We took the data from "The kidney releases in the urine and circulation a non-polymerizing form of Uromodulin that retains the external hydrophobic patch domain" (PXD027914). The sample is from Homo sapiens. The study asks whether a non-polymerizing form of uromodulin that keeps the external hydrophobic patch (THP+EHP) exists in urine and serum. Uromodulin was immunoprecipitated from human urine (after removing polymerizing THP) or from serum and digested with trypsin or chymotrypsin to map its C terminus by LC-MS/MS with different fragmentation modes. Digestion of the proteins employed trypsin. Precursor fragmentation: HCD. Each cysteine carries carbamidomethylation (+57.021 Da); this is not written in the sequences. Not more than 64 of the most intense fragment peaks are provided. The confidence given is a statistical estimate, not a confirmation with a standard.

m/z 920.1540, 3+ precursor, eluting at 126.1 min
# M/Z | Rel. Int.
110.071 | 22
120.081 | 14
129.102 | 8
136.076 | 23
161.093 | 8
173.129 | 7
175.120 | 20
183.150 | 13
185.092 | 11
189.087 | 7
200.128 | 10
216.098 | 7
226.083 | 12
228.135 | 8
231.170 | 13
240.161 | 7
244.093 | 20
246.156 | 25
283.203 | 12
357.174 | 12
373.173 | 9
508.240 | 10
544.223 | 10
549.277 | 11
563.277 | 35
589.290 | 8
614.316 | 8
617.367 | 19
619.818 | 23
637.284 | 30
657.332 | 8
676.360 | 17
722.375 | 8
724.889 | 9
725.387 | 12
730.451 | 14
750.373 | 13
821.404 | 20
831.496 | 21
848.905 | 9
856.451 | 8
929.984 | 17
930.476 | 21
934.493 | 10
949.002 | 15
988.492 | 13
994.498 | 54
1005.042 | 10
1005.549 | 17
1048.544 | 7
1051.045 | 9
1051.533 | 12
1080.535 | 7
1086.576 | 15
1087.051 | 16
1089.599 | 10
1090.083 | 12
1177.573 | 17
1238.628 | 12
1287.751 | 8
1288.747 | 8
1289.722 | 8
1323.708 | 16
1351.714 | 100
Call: SGNTFRPEVHLLPPPSEELALNELV
Chance of being right: 90%
Monoisotopic mass: 2757.4337 Da | Bond coverage: 9 of 24 | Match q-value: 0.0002 | Neutral mass: 2757.440 Da | Residues whose order the peaks leave open: S1-V9, P14-E17, A20-E23, L24-V25
Fragment assignments: 231.170: y2, 988.492: b9, 563.277: b10^2, 1238.628: b11, 619.818: b11^2, 1351.714: b12, 676.360: b12^2, 724.889: b13^2, 929.984: b17^2, 994.498: b18^2, 1051.045: b19^2, 856.451: b16-H2O^2, 508.240: int. PPPSE, 637.284: int. PPPSEE, 110.071: imm H, 120.081: imm F, 725.387: b13^2 M+1